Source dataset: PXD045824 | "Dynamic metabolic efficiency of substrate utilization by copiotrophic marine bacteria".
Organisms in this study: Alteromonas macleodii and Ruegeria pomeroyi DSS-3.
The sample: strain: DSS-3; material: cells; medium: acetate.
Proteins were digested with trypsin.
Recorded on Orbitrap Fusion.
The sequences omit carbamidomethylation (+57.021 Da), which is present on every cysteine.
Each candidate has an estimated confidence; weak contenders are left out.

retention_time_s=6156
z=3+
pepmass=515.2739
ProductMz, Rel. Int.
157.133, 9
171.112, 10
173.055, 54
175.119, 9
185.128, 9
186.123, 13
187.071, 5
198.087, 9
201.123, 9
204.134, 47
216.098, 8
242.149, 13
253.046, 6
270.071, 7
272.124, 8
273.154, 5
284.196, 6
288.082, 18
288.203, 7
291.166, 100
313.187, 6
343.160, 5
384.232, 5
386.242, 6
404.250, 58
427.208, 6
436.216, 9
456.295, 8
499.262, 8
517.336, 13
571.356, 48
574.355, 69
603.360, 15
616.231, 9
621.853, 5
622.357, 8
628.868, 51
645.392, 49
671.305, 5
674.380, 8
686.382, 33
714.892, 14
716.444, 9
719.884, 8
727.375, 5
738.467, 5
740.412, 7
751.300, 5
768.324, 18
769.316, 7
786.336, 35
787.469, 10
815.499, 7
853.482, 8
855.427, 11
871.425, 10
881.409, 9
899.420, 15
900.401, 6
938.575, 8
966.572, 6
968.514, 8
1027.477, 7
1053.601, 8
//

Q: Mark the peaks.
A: 157.133 [int(LA-CO)], 171.112 [int(LG)], 173.055 [b2], 185.128 [int(LA)], 186.123 [y2-H2O], 201.123 [int(LS)], 204.134 [y2], 242.149 [int(GLA)], 270.071 [b3-H2O], 273.154 [y3-H2O], 284.196 [int(LGL)], 288.082 [b3], 291.166 [y3], 384.232 [int(GRLG)], 386.242 [y4-H2O], 404.250 [y4], 517.336 [y5], 571.356 [y12^2+], 574.355 [y6], 616.231 [b6], 628.868 [y13^2+], 645.392 [y7], 686.382 [y14^2+], 714.892 [y15^2+], 768.324 [b8-H2O], 769.316 [b8-NH3], 786.336 [b8], 815.499 [y9], 871.425 [a9], 881.409 [b9-H2O], 899.420 [b9], 1027.477 [b11]

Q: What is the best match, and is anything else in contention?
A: DGDDGRLGLAGLLSGK
Assignment confidence: confident